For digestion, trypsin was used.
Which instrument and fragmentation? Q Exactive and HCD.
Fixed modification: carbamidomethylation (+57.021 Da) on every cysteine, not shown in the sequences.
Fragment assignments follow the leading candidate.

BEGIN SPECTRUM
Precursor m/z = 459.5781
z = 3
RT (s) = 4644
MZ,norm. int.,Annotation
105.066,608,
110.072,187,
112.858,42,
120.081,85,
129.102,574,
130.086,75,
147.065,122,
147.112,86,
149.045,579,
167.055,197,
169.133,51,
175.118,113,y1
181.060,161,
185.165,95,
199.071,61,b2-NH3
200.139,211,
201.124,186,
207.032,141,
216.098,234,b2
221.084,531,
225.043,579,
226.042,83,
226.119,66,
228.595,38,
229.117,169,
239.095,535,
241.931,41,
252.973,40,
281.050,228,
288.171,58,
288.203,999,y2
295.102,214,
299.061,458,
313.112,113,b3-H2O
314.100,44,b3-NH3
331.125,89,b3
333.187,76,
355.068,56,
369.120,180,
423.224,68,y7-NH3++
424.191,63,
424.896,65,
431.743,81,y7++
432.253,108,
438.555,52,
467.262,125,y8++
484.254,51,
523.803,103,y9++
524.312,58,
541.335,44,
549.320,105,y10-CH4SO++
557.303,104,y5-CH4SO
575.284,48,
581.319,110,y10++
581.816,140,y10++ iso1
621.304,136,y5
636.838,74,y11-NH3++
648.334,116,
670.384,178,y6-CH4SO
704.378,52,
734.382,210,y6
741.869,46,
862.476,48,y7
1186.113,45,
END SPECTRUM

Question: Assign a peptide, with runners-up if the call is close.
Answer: SQDLAKIM[Oxidation]ADIR (confidence 0.99)

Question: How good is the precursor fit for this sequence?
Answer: Against the calculated m/z of 459.5783, the error is -0.3 ppm.

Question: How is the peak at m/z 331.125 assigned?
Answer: The ion b3 gives the peak at m/z 331.125; it corresponds to the first 3 residues (SQD), charge 1+.